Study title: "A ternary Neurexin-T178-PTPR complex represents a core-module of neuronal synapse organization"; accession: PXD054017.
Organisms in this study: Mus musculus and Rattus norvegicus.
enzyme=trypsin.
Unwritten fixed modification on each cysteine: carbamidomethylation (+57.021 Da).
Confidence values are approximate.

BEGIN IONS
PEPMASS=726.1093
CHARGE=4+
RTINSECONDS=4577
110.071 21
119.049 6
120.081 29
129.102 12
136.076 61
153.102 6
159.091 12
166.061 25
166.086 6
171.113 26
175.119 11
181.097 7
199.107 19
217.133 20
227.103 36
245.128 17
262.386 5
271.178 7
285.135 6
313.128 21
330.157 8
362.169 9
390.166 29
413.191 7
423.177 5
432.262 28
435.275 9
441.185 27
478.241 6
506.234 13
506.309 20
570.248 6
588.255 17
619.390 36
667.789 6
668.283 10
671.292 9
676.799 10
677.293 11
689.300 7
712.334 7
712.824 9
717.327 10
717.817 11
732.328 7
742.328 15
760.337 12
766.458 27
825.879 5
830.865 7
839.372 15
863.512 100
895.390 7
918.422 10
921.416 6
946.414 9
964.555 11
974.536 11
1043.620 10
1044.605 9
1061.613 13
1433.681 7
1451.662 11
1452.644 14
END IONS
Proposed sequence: [Formyl]-HFQFTAWPDHGVPEYPTPFLAFLR [good]
Share of listed intensity explained: 86%; Cleavages seen: 18 of 23; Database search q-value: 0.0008
Peaks accounted for: 110.07 imm. H, 120.08 imm. F, 136.08 imm. Y, 159.09 imm. W, 166.06 b1, 171.11 internal PT-28, 175.12 y1, 181.10 internal PT-18, 199.11 internal PT, 217.13 internal PF-28, 227.10 internal PE, 245.13 internal PF, 271.18 y2-17, 285.14 a2, 313.13 b2, 362.17 internal YPT, 390.17 internal PEY, 413.19 a3, 423.18 b3-18, 432.26 y7^2, 435.28 y3, 441.19 b3, 506.23 internal PDHGV, 506.31 y4, 570.25 b4-18, 588.26 b4, 619.39 y5, 667.79 b11-18^2, 668.28 b11-17^2, 671.29 b5-18, 676.80 b11^2, 689.30 b5, 717.33 b12-18^2, 717.82 b12-17^2, 742.33 b6-18, 760.34 b6, 766.46 y6, 830.87 b14-17^2, 839.37 b14^2, 863.51 y7, 918.42 a7, 946.41 b7, 964.56 y8, 1043.62 y9-18, 1044.61 y9-17, 1061.61 y9, 1451.66 b12